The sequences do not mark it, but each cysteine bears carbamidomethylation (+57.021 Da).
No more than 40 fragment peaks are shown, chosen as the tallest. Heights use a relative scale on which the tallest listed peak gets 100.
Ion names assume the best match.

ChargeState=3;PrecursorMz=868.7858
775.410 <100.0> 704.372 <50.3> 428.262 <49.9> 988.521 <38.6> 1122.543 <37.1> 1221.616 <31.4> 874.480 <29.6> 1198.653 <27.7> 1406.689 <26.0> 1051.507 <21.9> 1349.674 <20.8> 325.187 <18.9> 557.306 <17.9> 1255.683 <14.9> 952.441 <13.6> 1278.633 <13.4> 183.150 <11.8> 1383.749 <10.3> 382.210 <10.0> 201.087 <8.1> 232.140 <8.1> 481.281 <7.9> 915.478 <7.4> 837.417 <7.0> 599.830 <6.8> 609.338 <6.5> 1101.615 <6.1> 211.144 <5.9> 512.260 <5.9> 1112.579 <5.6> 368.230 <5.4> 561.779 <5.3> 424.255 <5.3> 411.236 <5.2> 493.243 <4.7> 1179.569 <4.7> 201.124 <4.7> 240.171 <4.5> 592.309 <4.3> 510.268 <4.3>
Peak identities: 775.410 = y7, 704.372 = y6, 428.262 = y4, 988.521 = y9, 1122.543 = b11, 1221.616 = b12, 874.480 = y8, 1198.653 = y11, 1406.689 = b15, 1051.507 = b10, 1349.674 = b14, 325.187 = int PLN, 557.306 = y5, 1255.683 = y12, 952.441 = b9, 1278.633 = b13, 183.150 = int PL-CO, 1383.749 = y14, 382.210 = int GPLN, 201.087 = b2, 232.140 = y2, 915.478 = b19++, 837.417 = b8, 599.830 = y11++, 1101.615 = y10, 211.144 = int PL, 561.779 = b11++, 424.255 = int PLNV, 411.236 = y4-NH3
Best match: AETGEVLHDVAVGAGPLNVAFEPVGR - 99%
PTMs: none | Theoretical neutral mass: 2603.3344 Da | Mass error: +0.5 ppm | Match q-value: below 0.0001 | From protein: ATP-binding protein (Pden_2566, A1B559) | Species: Paracoccus denitrificans | Order not shown by the fragments: A1-E2, T3-H8, P23-V24, G25-R26

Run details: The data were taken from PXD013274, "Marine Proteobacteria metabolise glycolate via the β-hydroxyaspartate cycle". Taxonomy: Paracoccus denitrificans PD1222. Sample conditions: strain: PD1222; material: cells; time: mid-exponential phase; extract: SDS lysate, tryptic peptides (SP3). Digest: trypsin. Mass spectrometer used: Q Exactive.